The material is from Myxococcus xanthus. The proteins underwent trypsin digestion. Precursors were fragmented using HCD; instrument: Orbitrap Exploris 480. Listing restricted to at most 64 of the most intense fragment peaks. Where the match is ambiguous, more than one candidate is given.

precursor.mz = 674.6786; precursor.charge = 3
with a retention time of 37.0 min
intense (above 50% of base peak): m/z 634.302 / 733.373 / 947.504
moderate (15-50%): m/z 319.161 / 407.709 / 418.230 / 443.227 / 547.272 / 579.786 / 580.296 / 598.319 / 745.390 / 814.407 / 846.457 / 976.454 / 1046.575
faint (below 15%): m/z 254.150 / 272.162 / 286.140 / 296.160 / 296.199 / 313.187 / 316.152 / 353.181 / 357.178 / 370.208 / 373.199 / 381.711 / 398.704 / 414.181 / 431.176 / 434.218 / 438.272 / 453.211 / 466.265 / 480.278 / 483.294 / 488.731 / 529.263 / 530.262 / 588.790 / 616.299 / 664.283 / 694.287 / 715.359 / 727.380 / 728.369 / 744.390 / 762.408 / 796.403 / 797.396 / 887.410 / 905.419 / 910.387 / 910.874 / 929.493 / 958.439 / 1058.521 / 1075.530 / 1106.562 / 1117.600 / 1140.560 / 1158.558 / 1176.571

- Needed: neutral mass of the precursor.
  2021.014 Da; that is (m/z − 1.00728) times 3.

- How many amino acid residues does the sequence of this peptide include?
  19 residues in total.

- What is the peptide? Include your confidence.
  QLAGLDFC(+57.02)AVTLVSEVDGK
Posterior probability: 99%
Not ruled out: nothing close

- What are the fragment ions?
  {"y3 +DGK": 319.161, "y4 +V": 418.230, "y5 +E": 547.272, "y6 +S": 634.302, "y7 +V": 733.373, "y8 +L": 846.457, "y9 +T": 947.504, "y10 +V": 1046.575, "y11 +A": 1117.600, "b3 +QLA": 313.187, "b4 +G": 370.208, "b5 +L": 483.294, "b6 +D": 598.319, "b7 +F": 745.390, "b8 +C(+57.02)": 905.419, "b9 +A": 976.454, "b10 +V": 1075.530, "b11 +T": 1176.571, "y5-H2O": 529.263, "y6-H2O": 616.299, "y7-H2O": 715.359, "y9-H2O": 929.493, "b3-NH3": 296.160, "b4-NH3": 353.181, "b5-NH3": 466.265, "b7-H2O": 727.380, "b8-H2O": 887.410, "b9-H2O": 958.439, "b11-H2O": 1158.558, "internal AVT-H2O": 254.150, "internal AVT": 272.162, "internal GLD": 286.140, "internal VSE": 316.152, "internal AGLD": 357.178, "internal SEVD": 431.176}

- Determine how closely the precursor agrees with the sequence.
  The calculated value is m/z 674.6786, and the resulting error is 0.0 ppm.